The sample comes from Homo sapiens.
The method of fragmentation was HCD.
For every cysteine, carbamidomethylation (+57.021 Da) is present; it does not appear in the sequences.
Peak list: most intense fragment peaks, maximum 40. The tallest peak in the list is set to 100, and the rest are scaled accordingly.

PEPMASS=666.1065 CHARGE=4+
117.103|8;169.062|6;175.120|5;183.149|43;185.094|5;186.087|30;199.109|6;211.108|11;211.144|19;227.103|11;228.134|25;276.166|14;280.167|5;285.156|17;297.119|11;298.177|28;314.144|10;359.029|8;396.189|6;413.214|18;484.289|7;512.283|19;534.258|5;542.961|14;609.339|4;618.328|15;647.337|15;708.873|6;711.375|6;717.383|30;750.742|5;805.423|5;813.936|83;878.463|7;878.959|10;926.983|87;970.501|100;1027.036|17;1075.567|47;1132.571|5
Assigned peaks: 175.120 [y1]; 276.166 [y2]; 534.258 [y4]; 1132.571 [y9]; 708.873 [y11^2]; 542.961 [y13^3]; 926.983 [y15^2]; 618.328 [y15^3]; 970.501 [y16^2]; 647.337 [y16^3]; 1027.036 [y17^2]; 1075.567 [y18^2]; 717.383 [y18^3]; 228.134 [b2]; 285.156 [b3]; 413.214 [b4]; 512.283 [b5]; 609.339 [b6]; 878.463 [b16^2]; 211.108 [b2-NH3]; 396.189 [b4-NH3]; 484.289 [a5]; 183.149 [PI-CO internal]; 185.094 [SP internal]; 186.087 [QG internal]; 199.109 [PE-CO internal]; 211.144 [PI internal]; 227.103 [PE internal]; 280.167 [PIS-H2O internal]; 298.177 [PIS internal]; 314.144 [QGQ internal]; 878.959 [b16^2 iso1]
Ranked matches:
1. VQGQVPISPEPLQRPEMLKEETR - confident
Modified residues: none
Share of listed intensity explained: 83%
Bond coverage: 14 of 22
Source protein: CUE domain-containing protein 2 (CUEDC2, Q9H467)
Order not fixed by the main ion series: V1-Q2, P9-E10, P11-L12, Q13-R14, P15-E16, M17-K19